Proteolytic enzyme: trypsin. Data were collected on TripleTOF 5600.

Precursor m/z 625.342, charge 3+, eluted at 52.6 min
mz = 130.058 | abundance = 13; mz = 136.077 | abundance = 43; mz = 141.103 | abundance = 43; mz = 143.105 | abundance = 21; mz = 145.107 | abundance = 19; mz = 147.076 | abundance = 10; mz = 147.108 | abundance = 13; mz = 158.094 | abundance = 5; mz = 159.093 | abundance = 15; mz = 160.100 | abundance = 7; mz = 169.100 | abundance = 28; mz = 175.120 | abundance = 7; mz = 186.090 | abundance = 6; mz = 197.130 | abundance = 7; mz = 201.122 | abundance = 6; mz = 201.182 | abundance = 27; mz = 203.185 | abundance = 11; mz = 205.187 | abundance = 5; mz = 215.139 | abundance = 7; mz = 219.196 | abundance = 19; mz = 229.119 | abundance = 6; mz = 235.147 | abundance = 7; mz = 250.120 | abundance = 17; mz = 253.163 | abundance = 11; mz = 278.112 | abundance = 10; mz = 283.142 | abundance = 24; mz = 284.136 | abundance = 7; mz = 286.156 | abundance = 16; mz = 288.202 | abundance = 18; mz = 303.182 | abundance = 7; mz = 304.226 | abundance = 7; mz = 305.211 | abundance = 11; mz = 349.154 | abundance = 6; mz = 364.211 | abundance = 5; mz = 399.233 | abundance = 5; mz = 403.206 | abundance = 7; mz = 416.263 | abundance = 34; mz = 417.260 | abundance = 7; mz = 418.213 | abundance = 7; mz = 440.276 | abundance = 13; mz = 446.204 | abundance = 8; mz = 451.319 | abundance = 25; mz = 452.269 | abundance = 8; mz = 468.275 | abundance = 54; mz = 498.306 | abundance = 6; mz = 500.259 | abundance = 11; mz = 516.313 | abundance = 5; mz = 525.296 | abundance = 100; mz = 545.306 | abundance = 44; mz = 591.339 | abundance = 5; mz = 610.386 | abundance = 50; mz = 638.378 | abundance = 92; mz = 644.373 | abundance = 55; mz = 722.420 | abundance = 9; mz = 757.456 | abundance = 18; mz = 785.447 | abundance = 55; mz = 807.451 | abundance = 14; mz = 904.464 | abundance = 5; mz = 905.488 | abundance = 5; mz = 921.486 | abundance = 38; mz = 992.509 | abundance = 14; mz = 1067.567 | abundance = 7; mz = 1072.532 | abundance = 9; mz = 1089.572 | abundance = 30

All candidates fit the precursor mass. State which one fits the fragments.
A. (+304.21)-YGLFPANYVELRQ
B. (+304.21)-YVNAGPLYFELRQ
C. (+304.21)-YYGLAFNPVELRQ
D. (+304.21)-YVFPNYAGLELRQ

(+304.21)-YGLFPANYVELRQ, candidate A.

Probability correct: 0.99
Peaks accounted for:
136.08	Y immonium
147.08	y1
201.12	int VE-28
229.12	int VE
250.12	int NY-28
278.11	int NY
283.14	int PAN
286.16	y2-17
303.18	y2
305.21	intact tag
399.23	y3-17
416.26	y3
440.28	a1
446.20	int PANY
468.28	b1
498.31	int VELR
525.30	b2
545.31	y4
610.39	a3
638.38	b3
644.37	y5
757.46	a4
785.45	b4
807.45	y6
904.46	y7-17
921.49	y7
992.51	y8
1067.57	b7
1072.53	y9-17
1089.57	y9